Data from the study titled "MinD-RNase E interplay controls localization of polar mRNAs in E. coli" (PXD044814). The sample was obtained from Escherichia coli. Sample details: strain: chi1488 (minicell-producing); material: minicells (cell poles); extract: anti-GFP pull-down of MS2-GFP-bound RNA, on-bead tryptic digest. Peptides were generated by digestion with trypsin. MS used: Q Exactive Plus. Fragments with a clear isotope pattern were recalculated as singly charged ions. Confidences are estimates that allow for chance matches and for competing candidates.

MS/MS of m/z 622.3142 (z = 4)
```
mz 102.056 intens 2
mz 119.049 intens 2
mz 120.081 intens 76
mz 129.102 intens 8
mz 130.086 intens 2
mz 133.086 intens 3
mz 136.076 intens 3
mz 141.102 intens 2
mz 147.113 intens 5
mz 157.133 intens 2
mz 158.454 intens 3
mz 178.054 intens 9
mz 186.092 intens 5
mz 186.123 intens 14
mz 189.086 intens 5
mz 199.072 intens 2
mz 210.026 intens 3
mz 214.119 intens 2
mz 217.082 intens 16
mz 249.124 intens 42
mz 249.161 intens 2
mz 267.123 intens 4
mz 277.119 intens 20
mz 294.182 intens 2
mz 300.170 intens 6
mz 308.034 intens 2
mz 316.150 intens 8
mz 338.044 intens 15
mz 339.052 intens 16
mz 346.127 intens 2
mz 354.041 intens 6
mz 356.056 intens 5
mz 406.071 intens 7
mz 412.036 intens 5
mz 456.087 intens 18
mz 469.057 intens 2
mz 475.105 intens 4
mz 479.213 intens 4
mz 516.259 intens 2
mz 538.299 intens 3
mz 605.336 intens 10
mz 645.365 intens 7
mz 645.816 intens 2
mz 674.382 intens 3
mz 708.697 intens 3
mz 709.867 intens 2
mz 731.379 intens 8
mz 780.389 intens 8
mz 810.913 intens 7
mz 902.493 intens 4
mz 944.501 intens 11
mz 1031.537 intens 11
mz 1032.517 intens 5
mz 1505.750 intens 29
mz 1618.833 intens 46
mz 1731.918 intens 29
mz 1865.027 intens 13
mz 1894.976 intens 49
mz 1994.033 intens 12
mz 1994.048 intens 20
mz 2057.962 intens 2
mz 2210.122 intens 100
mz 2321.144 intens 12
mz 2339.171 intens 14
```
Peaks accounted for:
* 147.11 = y1 +K
* 294.18 = y2 +F
* 538.30 = y4 +PF
* 645.82 = y11^2
* 709.87 = y12^2 +K
* 1505.75 = y13 +S
* 1618.83 = y14 +L
* 1731.92 = y15 +I
* 1894.98 = y16 +Y
* 1994.05 = y17 +V
* 2210.12 = y19 +SE
* 2339.17 = y20 +E
* 780.39 = y20^3
* 277.12 = b2 +FE
* 129.10 = y1-H2O
* 130.09 = y1-NH3
* 2321.14 = y20-H2O
* 249.12 = a2
* 189.09 = internal ES-CO
* 199.07 = internal ES-H2O
* 217.08 = internal ES
* 316.15 = internal SEV
* 346.13 = internal ESE
* 479.21 = internal SEVY
* 102.06 = imm. E
* 120.08 = imm. F
* 136.08 = imm. Y
Match: FESEVYILSKDEGGRHTPFFK 0.99
Modified residues: none | Calculated mass: 2485.2278 Da | Precursor error: -0.0 ppm | Cleavages seen: 12 of 20 | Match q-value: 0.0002 | From protein: Elongation factor Tu (tufA, P0A6N3) | Protein's organism: Escherichia coli | Precursor neutral mass: 2485.228 Da | Residues the ladder does not order: S3-E4, D11-T17, P18-F19